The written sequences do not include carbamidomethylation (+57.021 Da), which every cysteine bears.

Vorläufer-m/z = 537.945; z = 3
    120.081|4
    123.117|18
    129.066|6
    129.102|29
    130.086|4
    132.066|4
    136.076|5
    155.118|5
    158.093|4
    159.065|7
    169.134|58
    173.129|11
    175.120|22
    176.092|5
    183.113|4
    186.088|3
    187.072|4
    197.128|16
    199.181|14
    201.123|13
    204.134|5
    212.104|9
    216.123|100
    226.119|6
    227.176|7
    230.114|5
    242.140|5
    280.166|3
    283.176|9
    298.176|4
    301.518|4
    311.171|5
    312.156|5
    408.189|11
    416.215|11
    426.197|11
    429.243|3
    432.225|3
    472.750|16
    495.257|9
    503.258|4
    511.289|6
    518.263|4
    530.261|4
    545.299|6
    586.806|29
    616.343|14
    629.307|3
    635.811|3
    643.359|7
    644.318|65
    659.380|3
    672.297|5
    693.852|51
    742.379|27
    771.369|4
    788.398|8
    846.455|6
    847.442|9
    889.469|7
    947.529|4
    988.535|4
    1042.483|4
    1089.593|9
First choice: GAPVDLDRGDLAQER (confident)
Chemical formula: C66H110N22O25 | Calculated mass: 1610.8012 Da | Explained intensity: 37% | Cleavages seen: 11 of 14 | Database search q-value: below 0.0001 | Protein match: ROK family protein (OGH68_23705, A0ABY6IE00) | Species: Streptomyces peucetius
Matched peaks: 129.066 b(2), 158.093 y(1)-NH3, 175.120 y(1), 226.119 b(3), 312.156 int. PVD, 432.225 y(3), 472.750 y(8)^2, 495.257 y(13)^3, 503.258 y(4), 530.261 y(9)^2, 586.806 y(10)^2, 616.343 y(5), 635.811 y(11)-NH3^2, 644.318 y(11)^2, 693.852 y(12)^2, 742.379 y(13)^2, 771.369 y(7)-NH3, 788.398 y(7)

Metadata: Sample species: Streptomyces peucetius subsp. caesius. The industrial Streptomyces peucetius strain G001 was engineered with aclarubicin and rhodomycin pathway genes and a dnrS deletion to produce N,N-dimethylated anthracyclines. Label-free quantitative proteomics of the engineered strain MAG304, grown in E1 medium and harvested after 2, 3 or 4 days, was used to check whether the P450 DoxA is abundant enough. enzyme=trypsin. Fragment spectra were generated by HCD and measured on Q Exactive HF.